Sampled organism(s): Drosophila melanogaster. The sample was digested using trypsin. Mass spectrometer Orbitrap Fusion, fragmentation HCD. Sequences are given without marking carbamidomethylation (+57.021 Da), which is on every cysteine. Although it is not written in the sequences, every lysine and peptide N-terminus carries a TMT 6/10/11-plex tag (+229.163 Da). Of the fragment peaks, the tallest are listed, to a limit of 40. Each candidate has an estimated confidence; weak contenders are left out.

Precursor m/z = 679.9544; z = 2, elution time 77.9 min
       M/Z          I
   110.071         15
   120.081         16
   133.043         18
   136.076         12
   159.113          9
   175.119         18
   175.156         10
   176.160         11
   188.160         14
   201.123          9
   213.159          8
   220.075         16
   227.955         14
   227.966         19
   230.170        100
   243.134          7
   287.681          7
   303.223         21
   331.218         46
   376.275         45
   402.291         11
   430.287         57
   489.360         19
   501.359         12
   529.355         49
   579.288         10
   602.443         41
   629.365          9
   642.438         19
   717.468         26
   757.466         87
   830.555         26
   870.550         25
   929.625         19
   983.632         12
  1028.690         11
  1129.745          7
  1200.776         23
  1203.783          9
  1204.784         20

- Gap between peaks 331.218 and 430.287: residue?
  The gap amounts to 99.069; the matching residue is valine (V) at residue mass 99.068.

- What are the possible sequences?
  * TVVIDLIK, probability 99%

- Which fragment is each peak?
  376.275 -> y1, 489.360 -> y2, 602.443 -> y3, 717.468 -> y4, 830.555 -> y5, 929.625 -> y6, 1028.690 -> y7, 331.218 -> b1, 430.287 -> b2, 529.355 -> b3, 642.438 -> b4, 757.466 -> b5, 870.550 -> b6, 983.632 -> b7, 303.223 -> a1, 402.291 -> a2, 501.359 -> a3, 213.159 -> int(VI), 230.170 -> intact tag

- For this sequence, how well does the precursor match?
  From the calculated m/z, 679.9548, an error of -0.6 ppm follows.

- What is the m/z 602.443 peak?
  The annotation at m/z 602.443 is y3, which stands for the last 3 residues (LIK), charge 1+.